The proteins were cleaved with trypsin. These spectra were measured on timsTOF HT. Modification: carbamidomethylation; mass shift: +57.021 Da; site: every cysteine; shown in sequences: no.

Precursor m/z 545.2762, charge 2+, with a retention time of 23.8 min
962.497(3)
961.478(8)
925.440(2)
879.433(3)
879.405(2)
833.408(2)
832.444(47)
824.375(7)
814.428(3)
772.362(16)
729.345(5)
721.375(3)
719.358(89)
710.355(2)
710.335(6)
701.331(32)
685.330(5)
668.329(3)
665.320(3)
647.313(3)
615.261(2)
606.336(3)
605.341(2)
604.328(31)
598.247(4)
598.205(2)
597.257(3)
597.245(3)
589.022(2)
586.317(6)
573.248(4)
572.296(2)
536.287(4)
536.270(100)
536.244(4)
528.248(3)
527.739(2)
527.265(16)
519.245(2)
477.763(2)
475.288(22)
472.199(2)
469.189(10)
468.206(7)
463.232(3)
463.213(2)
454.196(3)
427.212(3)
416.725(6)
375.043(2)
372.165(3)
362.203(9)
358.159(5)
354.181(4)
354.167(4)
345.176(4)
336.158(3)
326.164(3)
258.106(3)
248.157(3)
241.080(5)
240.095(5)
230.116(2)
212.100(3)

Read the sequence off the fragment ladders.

Precursor (2+) at m/z 545.2762: neutral mass 1088.538 Da.

With water plus a proton (19.018) as the starting point, the y ladder from the C-terminus reads:
y2 248.157: +229.139 = possibly K + T (order not shown)
y3 362.203: +114.046 = N
y4 475.288: +113.085 = L/I
y5 604.328: +129.040 = E
y6 719.358: +115.030 = D
y7 832.444: +113.086 = L/I
y8 961.478: +129.034 = E
Taking the last y ion from MH+ leaves 128.07 = Q

b ladder (N-terminus first), start = proton (1.007):
b2 258.106: +257.099 = possibly A + W, or C(+57.02) + P, or E + Q (order not shown)
b? 615.261: +357.155 = a gap that this step does not resolve

These singly charged ions give only part of the sequence: QELDELN[gap 229.139]. Leu and Ile weigh the same, so both are written L.

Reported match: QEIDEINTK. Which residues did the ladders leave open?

- TK: calculated 229.143, observed 229.139
Peptide mass: 1088.535 Da (calculated).

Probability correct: 99%
Assigned peaks:
* 536.270 = p-H2O++
* 719.358 = y6+
* 832.444 = y7+
* 604.328 = y5+
* 475.288 = y4+
* 469.189 = b4-NH3+
* 362.203 = y3+
* 961.478 = y8+
* 468.206 = b4-H2O+
* 824.375 = b7-H2O+
* 586.317 = y5-H2O+
* 710.335 = b6-H2O+
* 416.725 = y7++
* 241.080 = b2-NH3+
* 358.159 = internal EID
* 240.095 = b2-H2O+
* 598.247 = b5-NH3+
* 345.176 = y3-NH3+
* 354.167 = b3-NH3+
* 258.106 = b2+
* 814.428 = y7-H2O+
* 248.157 = y2+
* 597.257 = b5-H2O+
* 925.440 = b8-H2O+
* 472.199 = internal DEIN
* 615.261 = b5+
* 230.116 = a2+